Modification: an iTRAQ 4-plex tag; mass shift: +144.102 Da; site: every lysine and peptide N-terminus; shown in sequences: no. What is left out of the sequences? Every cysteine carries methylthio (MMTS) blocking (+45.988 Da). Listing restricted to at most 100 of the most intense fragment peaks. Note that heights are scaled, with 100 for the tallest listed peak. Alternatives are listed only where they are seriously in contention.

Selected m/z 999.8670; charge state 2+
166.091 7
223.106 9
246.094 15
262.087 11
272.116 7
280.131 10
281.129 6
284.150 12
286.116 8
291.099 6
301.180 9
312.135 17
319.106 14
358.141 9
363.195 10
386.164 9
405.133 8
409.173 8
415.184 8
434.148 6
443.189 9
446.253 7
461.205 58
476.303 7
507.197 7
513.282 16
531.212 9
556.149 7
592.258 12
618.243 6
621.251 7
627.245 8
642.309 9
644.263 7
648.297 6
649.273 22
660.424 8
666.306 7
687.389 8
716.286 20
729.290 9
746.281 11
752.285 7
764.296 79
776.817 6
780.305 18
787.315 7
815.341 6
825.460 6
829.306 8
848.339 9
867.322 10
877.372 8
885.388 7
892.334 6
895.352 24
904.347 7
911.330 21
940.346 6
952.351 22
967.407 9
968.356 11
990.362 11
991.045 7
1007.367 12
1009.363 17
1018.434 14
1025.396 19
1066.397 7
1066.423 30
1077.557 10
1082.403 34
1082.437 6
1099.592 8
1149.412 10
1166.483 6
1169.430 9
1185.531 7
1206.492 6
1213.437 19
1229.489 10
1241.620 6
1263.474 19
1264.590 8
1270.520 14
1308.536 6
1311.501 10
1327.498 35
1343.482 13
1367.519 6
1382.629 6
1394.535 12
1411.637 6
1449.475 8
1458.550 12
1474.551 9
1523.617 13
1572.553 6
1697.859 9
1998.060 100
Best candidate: SGGDMGDM[Oxidation]GGGMGGMGGM[Oxidation]GGF - 40%; alternatively SGGDMGDM[Oxidation]GGGM[Oxidation]GGMGGMGGF - 35%; alternatively SGGDMGDM[Oxidation]GGGMGGM[Oxidation]GGMGGF - 20%
Protein: Chaperonin GroEL (groEL, B5EN19)
Location: 531-551
Measured neutral mass: 1997.719 Da
Peak assignments (best match): y2 (223.106), y3 (280.131), b4 (461.205), b5 (592.258), b6 (649.273), b7 (764.296), b8 (911.330), b9 (968.356), b10 (1025.396), b11 (1082.403), b12 (1213.437), b14 (1327.498), b15 (1458.550), b17 (1572.553), y16-64 (1343.482), b7-18 (746.281), b10-18 (1007.367), internal-M[Oxidation]GG (262.087), internal-M[Oxidation]GGG (319.106)

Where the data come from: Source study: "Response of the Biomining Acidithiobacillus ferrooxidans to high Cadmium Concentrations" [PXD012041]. The biological material was derived from Acidithiobacillus ferrooxidans ATCC 53993. Recorded for this sample: strain: ATCC 53993; material: cells; itraq mix: control (114), adapted to 100 mM CdSO4 (115), 60 min shock in 75 mM CdSO4 (116). For digestion, trypsin was used. Spectrometer: TripleTOF 5600.